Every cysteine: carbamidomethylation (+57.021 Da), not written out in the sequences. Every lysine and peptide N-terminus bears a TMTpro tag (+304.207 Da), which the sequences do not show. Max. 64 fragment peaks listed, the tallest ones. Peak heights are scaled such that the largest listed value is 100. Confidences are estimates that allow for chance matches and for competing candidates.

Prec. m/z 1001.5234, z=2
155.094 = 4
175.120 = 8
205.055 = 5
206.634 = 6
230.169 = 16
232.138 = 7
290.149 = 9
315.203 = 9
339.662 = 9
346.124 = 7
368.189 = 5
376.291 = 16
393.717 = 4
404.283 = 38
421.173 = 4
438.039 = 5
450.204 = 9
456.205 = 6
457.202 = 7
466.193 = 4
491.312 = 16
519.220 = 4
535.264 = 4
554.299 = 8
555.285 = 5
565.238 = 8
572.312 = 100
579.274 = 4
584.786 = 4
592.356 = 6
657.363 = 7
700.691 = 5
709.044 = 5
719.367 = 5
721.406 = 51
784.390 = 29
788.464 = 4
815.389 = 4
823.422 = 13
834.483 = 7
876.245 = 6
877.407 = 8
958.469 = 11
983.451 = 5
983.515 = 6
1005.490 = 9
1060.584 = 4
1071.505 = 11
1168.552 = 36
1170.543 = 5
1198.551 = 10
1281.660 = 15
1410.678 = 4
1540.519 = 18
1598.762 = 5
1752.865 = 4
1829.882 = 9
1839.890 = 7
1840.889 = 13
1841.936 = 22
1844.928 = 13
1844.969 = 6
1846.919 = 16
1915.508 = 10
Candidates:
* VSTEIPASEPDGPSVGR (confident)
Mods: only the fixed ones
Intensity explained: 52%
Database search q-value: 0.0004
From protein: Microtubule-associated protein tau (MAPT, P10636)
Location: 275-291
Species: Homo sapiens
Order not shown by the fragments: A7-E9, P10-D11, G12-V15
Assignments:
175.120  y1
232.138  y2
376.291  a1
404.283  b1
491.312  b2
554.299  y6-H2O
555.285  y6-NH3
572.312  y6
584.786  y12²⁺
592.356  b3
721.406  b4
784.390  y8
834.483  b5
983.451  y10-NH3
1071.505  y11
1168.552  y12
1281.660  y13
1410.678  y14
1598.762  y16
1752.865  b15-H2O

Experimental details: The sample is from Homo sapiens. The sample: run type: fraction series; material: spinal cord tissue; extract: high-pH reversed-phase peptide fraction; fraction: 49. The proteins had been digested by trypsin. For these measurements the instrument was Orbitrap Astral and fragmentation was done by HCD.